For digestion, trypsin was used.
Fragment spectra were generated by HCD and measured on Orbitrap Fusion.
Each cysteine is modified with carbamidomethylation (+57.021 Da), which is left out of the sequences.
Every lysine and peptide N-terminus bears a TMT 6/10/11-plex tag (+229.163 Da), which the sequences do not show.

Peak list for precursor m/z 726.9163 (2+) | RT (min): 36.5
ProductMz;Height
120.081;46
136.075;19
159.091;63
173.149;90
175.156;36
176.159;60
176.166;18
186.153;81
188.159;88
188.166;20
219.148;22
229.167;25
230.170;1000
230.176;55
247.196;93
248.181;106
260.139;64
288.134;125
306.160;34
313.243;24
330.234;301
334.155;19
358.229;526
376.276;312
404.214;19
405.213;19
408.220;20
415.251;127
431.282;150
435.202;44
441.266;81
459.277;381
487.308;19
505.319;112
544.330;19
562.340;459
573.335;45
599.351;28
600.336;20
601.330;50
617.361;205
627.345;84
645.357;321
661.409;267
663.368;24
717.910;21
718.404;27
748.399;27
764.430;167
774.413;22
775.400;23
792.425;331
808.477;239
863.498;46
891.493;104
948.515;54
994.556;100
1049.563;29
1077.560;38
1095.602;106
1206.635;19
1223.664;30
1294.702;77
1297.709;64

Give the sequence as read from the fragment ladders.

With m/z 726.9163 and charge 2+, the precursor has a neutral mass of 1451.818 Da.

y-ion series, C-terminus onward, starting at 19.018 (water plus a proton):
y1 376.276: +357.258 = K(+229.16)
y2 505.319: +129.043 = E
y3 562.340: +57.021 = G
y4 661.409: +99.069 = V
y5 808.477: +147.068 = F
y6 994.556: +186.079 = W
y7 1095.602: +101.046 = T
Delta (MH+ - last y): 357.22 = Q with the terminal +229.16

b ions, from the N-terminus, starting at a proton (1.007):
b1 358.229: +357.222 = Q with the terminal +229.16
b2 459.277: +101.048 = T
b3 645.357: +186.080 = W
b4 792.425: +147.068 = F
b5 891.493: +99.068 = V
b6 948.515: +57.022 = G
b7 1077.560: +129.045 = E
Difference between MH+ less water and the last b ion: 357.25 = K(+229.16)

The matching sequence is QTWFVGEK, which has a calculated mass of 1451.818 Da.

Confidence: 99%
Peak identities:
- 120.081: F immonium
- 159.091: W immonium
- 230.170: whole tag
- 260.139: internal-TW-CO
- 288.134: internal-TW
- 306.160: internal-WF-CO
- 330.234: a1
- 334.155: internal-WF
- 358.229: b1
- 376.276: y1
- 431.282: a2
- 435.202: internal-TWF
- 441.266: b2-H2O
- 459.277: b2
- 487.308: y2-H2O
- 505.319: y2
- 544.330: y3-H2O
- 562.340: y3
- 617.361: a3
- 627.345: b3-H2O
- 645.357: b3
- 661.409: y4
- 717.910: prec-H2O^2+
- 718.404: prec-NH3^2+
- 764.430: a4
- 774.413: b4-H2O
- 775.400: b4-NH3
- 792.425: b4
- 808.477: y5
- 863.498: a5
- 891.493: b5
- 948.515: b6
- 994.556: y6
- 1049.563: a7
- 1077.560: b7
- 1095.602: y7